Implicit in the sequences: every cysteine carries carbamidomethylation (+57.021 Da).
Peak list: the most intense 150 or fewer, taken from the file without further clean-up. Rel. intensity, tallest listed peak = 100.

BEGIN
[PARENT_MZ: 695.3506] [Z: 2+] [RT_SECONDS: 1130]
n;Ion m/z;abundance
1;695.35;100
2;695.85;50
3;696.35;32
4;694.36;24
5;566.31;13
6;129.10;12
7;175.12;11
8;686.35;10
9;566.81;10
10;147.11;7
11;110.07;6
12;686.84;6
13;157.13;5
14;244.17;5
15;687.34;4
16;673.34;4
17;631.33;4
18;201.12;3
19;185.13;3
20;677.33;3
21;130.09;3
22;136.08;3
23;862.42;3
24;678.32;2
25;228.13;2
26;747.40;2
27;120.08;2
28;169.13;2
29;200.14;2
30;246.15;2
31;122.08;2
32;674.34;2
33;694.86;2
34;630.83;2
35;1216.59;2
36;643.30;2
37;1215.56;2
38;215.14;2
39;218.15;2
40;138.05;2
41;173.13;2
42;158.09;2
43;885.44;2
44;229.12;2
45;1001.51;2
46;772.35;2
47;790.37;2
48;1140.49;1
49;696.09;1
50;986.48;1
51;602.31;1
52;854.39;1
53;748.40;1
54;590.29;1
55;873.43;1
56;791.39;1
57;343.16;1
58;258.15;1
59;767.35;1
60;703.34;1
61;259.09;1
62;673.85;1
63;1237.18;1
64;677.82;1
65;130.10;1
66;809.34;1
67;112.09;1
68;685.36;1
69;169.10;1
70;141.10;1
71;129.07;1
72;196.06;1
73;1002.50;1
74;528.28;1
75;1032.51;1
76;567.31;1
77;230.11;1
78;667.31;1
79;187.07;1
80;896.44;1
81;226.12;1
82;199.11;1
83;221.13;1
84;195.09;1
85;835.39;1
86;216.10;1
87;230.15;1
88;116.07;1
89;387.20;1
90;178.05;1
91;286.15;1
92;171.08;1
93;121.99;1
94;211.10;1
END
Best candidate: EEIRDEITTQR
Certainty: 99%
Competing matches: -
Modified residues: none; Intensity explained: 60%; Bond coverage: 8 of 10; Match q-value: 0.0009; Precursor neutral mass: 1388.687 Da
Identified fragments: immonium R-NH3 (112.09) | y1-NH3 (158.09) | y1 (175.12) | b2 (259.09) | y2-NH3 (286.15) | y3-NH3 (387.20) | b4 (528.28) | y9²⁺ (566.31) | y9²⁺ M+1 (566.81) | y9²⁺ M+2 (567.31) | y10²⁺ (630.83) | b5 (643.30) | prec-H2O²⁺ (686.35) | prec²⁺ (695.35) | prec²⁺ M+1 (695.85) | prec²⁺ M+2 (696.35) | y6 (747.40) | y6 M+1 (748.40) | b6 (772.35) | y7 (862.42) | b7 (885.44) | b8 (986.48) | y8-NH3 (1001.51) | b10 (1215.56)

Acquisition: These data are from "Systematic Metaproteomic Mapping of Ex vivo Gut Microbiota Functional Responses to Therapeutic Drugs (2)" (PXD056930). Digestion protease: trypsin. Fragmentation: HCD; instrument: Orbitrap Exploris 480.